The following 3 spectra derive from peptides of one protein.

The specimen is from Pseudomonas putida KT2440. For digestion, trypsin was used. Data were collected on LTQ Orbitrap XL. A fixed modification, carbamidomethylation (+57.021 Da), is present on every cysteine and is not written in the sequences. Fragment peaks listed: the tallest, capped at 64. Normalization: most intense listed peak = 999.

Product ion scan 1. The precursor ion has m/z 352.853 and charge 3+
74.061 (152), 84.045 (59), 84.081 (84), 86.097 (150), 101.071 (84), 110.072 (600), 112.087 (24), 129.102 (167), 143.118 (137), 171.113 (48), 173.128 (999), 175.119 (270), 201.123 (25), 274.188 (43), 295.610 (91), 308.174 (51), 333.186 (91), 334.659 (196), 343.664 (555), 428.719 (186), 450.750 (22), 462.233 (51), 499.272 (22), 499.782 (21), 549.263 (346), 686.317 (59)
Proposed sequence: TVAVHSTADR [high]
Peaks accounted for: 173.128 a2, 110.072 imm. H, 343.664 y6++, 549.263 y5, 175.119 y1, 334.659 y6-H2O++, 428.719 y8++, 74.061 a1, 143.118 internal-VA-CO, 686.317 y6, 462.233 y4, 308.174 internal-AVH, 171.113 internal-VA, 201.123 b2, 112.087 imm. R-NH3

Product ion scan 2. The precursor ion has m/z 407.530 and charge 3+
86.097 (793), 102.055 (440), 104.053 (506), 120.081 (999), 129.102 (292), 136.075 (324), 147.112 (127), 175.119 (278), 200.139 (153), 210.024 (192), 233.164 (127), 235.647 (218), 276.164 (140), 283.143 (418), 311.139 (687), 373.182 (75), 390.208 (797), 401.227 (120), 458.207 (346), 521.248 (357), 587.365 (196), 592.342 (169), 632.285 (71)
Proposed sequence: FYFIEMNTR [high]
Peaks accounted for: 120.081 imm. F, 390.208 y3, 86.097 imm. L/I, 311.139 b2, 104.053 imm. M, 102.055 imm. E, 283.143 a2, 521.248 y4, 458.207 b3, 136.075 imm. Y, 175.119 y1, 276.164 y2, 373.182 y3-NH3, 632.285 y5-H2O

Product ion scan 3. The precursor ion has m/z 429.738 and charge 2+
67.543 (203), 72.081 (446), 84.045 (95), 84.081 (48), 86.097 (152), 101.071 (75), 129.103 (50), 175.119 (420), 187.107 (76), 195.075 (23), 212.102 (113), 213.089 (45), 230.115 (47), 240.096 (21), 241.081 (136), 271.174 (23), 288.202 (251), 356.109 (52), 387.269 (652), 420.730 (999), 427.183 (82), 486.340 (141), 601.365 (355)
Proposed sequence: QEDVVIR [high]
Peaks accounted for: 420.730 prec-H2O++, 387.269 y3, 72.081 imm. V, 175.119 y1, 601.365 y5, 288.202 y2, 86.097 imm. L/I, 486.340 y4, 241.081 b2-NH3, 84.045 imm. E-H2O, 101.071 a1, 356.109 b3-NH3, 230.115 a2, 271.174 y2-NH3, 240.096 b2-H2O

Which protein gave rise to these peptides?
Biotin carboxylase (accC, Q88QD6).

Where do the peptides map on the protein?
TVAVHSTADR (31-40), FYFIEMNTR (287-295), QEDVVIR (328-334).

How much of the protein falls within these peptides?
Of the 451 residues in the protein, the peptides cover 26, or 6%.